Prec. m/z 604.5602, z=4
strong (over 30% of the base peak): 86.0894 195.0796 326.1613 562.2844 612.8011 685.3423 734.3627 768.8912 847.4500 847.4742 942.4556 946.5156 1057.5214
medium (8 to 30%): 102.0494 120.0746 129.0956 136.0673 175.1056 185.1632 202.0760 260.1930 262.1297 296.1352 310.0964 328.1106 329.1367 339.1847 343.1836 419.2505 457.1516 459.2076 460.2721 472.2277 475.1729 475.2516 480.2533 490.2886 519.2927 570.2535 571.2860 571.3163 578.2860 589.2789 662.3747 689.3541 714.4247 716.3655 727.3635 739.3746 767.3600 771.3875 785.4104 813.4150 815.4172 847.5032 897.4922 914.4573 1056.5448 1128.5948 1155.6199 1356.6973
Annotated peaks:
  260.1930 y2 +LK
  490.2886 y4 +TE
  734.3627 y6 +ED
  847.4500 y7 +I
  946.5156 y8 +V
  343.1836 b2 +WR
  685.3423 b5 +VEN
  813.4150 b6 +Q
  942.4556 b7 +E
  578.2860 b9 2+ +NV
  716.3655 y6-H2O
  1155.6199 y10-H2O
  914.4573 y16-NH3 2+
  326.1613 b2-NH3
  612.8011 b10-H2O 2+
  785.4104 a6
  475.1729 int(EDTE)
Sequence: WRVENQENVSNLVIEDTELK
Est. probability: 0.99
Mods: none
Calculated mass: 2414.2078 Da
Intensity explained: 35%
Backbone bonds with an ion: 10 of 19
From protein: Adenylyl cyclase-associated protein 1 (CAP1, Q01518)
Position in protein: 329-348
Species: Homo sapiens
Residues the ladder does not order: W1-R2, V3-N5, N8-V9, S10-L12, E15-D16, T17-E18, L19-K20

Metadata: Sample from Homo sapiens. Recorded for this sample: strain: TIG-120; material: dermal fibroblast cells. Protein digestion was performed with trypsin. Acquisition was done on TripleTOF 5600.